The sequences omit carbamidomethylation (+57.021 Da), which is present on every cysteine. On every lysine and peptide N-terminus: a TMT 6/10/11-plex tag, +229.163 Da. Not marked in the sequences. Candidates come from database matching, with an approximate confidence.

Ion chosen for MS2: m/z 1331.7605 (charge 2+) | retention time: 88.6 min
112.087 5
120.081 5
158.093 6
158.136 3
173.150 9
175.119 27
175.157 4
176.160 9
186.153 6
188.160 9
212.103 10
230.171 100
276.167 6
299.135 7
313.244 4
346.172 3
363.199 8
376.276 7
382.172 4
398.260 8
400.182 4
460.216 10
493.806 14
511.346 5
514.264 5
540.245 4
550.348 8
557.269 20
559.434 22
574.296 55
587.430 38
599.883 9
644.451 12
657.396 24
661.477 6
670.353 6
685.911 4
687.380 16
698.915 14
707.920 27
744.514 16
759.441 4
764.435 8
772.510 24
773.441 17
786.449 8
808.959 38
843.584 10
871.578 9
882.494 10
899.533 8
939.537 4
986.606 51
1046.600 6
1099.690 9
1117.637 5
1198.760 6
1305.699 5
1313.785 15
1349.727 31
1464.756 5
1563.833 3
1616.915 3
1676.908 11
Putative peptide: KGQVDLVDTMAFLVIPNSTR, 0.99
Error: +5.1 ppm
Cleavages seen: 17 of 19
Source protein: Titin (Ttn, A2ASS6)
Position in protein: 20440-20459
Protein's organism: Mus musculus
Observed mass: 2661.506 Da
Interpreted peaks: 112.087 is immonium R-NH3 | 120.081 is immonium F | 158.093 is y1-NH3+ | 175.119 is y1+ | 212.103 is int PN | 230.171 is cleaved tag | 276.167 is y2+ | 299.135 is int PNS | 346.172 is y3-NH3+ | 363.199 is y3+ | 400.182 is int GQVD | 460.216 is y4-NH3+ | 557.269 is y5-NH3+ | 559.434 is a1+ | 574.296 is y5+ | 587.430 is b1+ | 644.451 is b2+ | 670.353 is y6-NH3+ | 687.380 is y6+ | 744.514 is a3+ | 764.435 is b10-H2O++ | 772.510 is b3+ | 773.441 is b10++ | 786.449 is y7+ | 808.959 is b11++ | 843.584 is a4+ | 871.578 is b4+ | 882.494 is b12++ | 899.533 is y8+ | 986.606 is b5+ | 1046.600 is y9+ | 1099.690 is b6+ | 1117.637 is y10+ | 1198.760 is b7+ | 1313.785 is b8+ | 1349.727 is y12+ | 1464.756 is y13+ | 1563.833 is y14+ | 1616.915 is b11+ | 1676.908 is y15+

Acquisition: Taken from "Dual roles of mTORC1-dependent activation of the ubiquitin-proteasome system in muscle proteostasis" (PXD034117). Organism: Mus musculus. Recorded for this sample: material: skeletal muscle. The protein sample was treated with trypsin for digestion. Mass spectrometer: Q Exactive HF.